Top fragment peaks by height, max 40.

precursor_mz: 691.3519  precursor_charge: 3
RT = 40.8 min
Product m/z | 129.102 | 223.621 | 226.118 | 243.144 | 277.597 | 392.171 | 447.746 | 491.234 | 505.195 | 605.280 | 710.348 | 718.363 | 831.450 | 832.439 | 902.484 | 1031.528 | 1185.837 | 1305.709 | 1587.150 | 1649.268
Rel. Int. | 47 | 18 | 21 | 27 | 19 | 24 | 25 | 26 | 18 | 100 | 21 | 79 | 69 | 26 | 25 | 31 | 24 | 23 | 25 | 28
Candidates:
1. NKPAGQNLAM(ox)EALLNVGC(cam)R [secure, 99%]
Modifications: oxidation on M10 and carbamidomethylation on C18
Mass error: +1.7 ppm
Matched intensity: 66%
Cleavages seen: 10 of 18
Protein: DUF19 domain-containing protein (CELE_T19B10.2, Q22562)
Organism: Caenorhabditis elegans
Neutral mass: 2071.034 Da
Residues whose order the peaks leave open: N1-K2, P3-N7, L8-A9, G17-R19
Identified fragments: 605.280 [y_5], 718.363 [y_6], 831.450 [y_7], 1031.528 [y_9], 243.144 [b_2], 491.234 [y_4], 902.484 [y_8], 447.746 [b_9^2], 392.171 [y_3], 226.118 [b_2-17], 710.348 [b_7]

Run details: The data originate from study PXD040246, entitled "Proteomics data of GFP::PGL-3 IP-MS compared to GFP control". The analysed material came from Caenorhabditis elegans. Conditions of this sample: material: embryos; treatment: heat stress (26 °C); extract: GFP-Trap immunoprecipitation. The protease here was trypsin. Peptides were fragmented with HCD and the spectra were recorded on Orbitrap Exploris 480.